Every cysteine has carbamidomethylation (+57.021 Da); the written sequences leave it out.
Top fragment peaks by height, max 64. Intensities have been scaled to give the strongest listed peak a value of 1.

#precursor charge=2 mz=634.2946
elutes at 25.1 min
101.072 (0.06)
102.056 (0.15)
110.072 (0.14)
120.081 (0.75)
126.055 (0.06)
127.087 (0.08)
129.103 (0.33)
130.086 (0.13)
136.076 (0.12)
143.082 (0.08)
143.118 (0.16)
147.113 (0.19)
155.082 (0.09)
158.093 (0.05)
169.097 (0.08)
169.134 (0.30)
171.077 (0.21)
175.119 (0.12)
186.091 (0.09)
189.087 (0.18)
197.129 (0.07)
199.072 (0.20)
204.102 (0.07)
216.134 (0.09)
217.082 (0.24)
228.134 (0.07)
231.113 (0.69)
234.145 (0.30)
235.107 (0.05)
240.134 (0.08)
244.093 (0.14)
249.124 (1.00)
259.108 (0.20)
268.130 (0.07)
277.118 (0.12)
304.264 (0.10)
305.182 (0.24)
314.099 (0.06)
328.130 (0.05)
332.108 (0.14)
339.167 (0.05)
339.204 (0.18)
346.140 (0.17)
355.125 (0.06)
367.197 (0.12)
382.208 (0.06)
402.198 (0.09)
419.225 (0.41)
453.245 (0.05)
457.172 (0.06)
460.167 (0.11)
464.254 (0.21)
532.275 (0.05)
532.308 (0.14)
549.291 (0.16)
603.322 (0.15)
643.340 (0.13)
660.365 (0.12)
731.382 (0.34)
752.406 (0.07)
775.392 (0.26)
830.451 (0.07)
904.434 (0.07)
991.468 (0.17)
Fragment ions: 147.113 (y1 +K), 234.145 (y2 +S), 305.182 (y3 +A), 419.225 (y4 +N), 532.308 (y5 +I), 660.365 (y6 +Q), 775.392 (y7 +D), 904.434 (y8 +E), 991.468 (y9 +S), 277.118 (b2 +EF), 129.103 (y1-H2O), 130.086 (y1-NH3), 216.134 (y2-H2O), 402.198 (y4-NH3), 643.340 (y6-NH3), 259.108 (b2-H2O), 346.140 (b3-H2O), 102.056 (a1), 249.124 (a2), 189.087 (int SE-CO), 199.072 (int SE-H2O), 217.082 (int SE), 228.134 (int IN), 235.107 (int FS), 244.093 (int DQ), 314.099 (int SED-H2O), 332.108 (int SED), 460.167 (int SEDQ), 101.072 (immonium Q), 120.081 (immonium F)
Hits:
1. EFSEDQINASK (confidence 0.99)
Monoisotopic mass: 1266.5728 Da | Intensity explained: 59% | Backbone bonds with an ion: 9 of 10 | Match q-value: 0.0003 | Source protein: Calponin-homology (CH) domain-containing protein (BOX15_Mlig016302g2, A0A267E767) | Protein positions: 152-162 | Stretches of unproven order: E1-F2

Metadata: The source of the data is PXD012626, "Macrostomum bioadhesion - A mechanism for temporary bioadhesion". Sampled organism(s): Macrostomum lignano. Footprint, tail tissue or PNA pull-down proteins reduced (DTT), alkylated (iodoacetamide), digested with trypsin, chymotrypsin, V8, LysC or LysN, ZipTip C18 cleanup; nano-HPLC C18 column coupled to Q Exactive. The sample: strain: DV1. The peptides result from digestion with trypsin. Which instrument and fragmentation? Q Exactive and HCD.